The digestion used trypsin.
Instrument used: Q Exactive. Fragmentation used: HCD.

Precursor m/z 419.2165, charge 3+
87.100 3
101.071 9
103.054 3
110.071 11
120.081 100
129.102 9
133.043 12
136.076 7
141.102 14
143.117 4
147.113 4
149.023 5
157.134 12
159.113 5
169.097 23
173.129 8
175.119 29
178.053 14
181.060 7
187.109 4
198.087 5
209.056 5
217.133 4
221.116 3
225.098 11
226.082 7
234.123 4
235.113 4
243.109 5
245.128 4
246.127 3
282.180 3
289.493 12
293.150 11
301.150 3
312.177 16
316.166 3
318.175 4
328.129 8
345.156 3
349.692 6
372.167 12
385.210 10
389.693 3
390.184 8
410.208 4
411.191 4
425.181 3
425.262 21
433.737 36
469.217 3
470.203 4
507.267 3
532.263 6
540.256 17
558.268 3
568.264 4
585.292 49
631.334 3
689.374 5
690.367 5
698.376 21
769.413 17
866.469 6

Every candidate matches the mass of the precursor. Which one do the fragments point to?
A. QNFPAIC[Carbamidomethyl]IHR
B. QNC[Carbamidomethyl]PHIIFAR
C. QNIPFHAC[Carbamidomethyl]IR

A = QNFPAIC[Carbamidomethyl]IHR.

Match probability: 99%
Fragment assignments: 101.071 [a1+], 110.071 [H immonium], 120.081 [F immonium], 133.043 [C(cam) immonium], 141.102 [int PA-CO], 169.097 [int PA], 175.119 [y1+], 217.133 [int FP-CO], 225.098 [b2-H2O+], 226.082 [b2-NH3+], 243.109 [b2+], 245.128 [int FP], 282.180 [int PAI], 289.493 [y7+++], 293.150 [y4++], 312.177 [y2+], 316.166 [int FPA], 345.156 [int AIC[Carbamidomethyl]], 349.692 [y5++], 372.167 [b3-H2O+], 385.210 [y6++], 425.262 [y3+], 433.737 [y7++], 469.217 [b4-H2O+], 470.203 [b4-NH3+], 507.267 [y8++], 532.263 [b9-H2O++], 540.256 [b5-H2O+], 558.268 [b5+], 568.264 [y4-NH3+], 585.292 [y4+], 698.376 [y5+], 769.413 [y6+], 866.469 [y7+]